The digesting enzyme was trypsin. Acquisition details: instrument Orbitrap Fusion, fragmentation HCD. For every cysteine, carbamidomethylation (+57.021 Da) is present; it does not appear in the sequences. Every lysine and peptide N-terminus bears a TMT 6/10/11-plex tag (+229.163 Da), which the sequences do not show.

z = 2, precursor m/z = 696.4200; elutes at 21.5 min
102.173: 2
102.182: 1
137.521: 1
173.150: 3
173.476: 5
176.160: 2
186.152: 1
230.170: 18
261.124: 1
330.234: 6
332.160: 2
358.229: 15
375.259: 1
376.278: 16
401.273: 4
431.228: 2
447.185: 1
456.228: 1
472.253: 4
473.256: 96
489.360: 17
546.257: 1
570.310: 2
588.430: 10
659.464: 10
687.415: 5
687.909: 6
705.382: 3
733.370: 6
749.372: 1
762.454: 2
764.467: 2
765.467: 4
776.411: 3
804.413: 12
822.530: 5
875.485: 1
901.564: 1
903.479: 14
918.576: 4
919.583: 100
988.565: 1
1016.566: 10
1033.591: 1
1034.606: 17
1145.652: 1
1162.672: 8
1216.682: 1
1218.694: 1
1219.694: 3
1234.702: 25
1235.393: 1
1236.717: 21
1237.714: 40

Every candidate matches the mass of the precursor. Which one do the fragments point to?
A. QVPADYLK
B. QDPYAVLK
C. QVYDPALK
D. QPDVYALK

QDPYAVLK, listed as B.

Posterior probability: 99%
What each peak is:
ion	m/z
cleaved tag	230.170
internal PY	261.124
y4 2+	330.234
internal PYA	332.160
b1	358.229
y1	376.278
internal PYAV	431.228
internal DPYA	447.185
b2-NH3	456.228
b2	473.256
y2	489.360
b3	570.310
y3	588.430
y4	659.464
precursor-H2O 2+	687.415
precursor-NH3 2+	687.909
a4	705.382
b4	733.370
a5	776.411
b5	804.413
y5	822.530
a6	875.485
b6	903.479
y6	919.583
a7	988.565
b7	1016.566
y7	1034.606